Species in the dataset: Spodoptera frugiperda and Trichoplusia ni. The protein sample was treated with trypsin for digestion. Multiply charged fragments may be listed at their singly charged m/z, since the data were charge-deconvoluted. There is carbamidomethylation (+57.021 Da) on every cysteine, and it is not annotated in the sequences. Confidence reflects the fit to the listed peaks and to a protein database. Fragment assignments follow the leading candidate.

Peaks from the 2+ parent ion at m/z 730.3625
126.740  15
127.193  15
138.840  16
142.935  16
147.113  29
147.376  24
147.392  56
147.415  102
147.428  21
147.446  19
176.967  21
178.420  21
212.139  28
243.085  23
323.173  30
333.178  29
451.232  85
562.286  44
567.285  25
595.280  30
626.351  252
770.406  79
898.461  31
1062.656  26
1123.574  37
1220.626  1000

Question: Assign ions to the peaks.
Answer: y1 +K 147.113 | y3 +GE 333.178 | y6 +PPV 626.351 | y8 +GS 770.406 | y9 +Q 898.461 | y11 +PQ 1123.574 | y11^2+ 562.286 | y12 +P 1220.626 | int QPP 323.173 | int QPPQ 451.232 | int PPQQGS 595.280

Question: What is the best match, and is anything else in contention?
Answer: [-17.0265]-QQPPQQGSPPVGEK
Est. probability: 0.99

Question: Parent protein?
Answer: Multiple coagulation factor deficiency protein 2 homolog isoform X1 (LOC113509022, A0A7E5X4B6, Trichoplusia ni), residues 176 to 189.

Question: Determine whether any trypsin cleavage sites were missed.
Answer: There are none.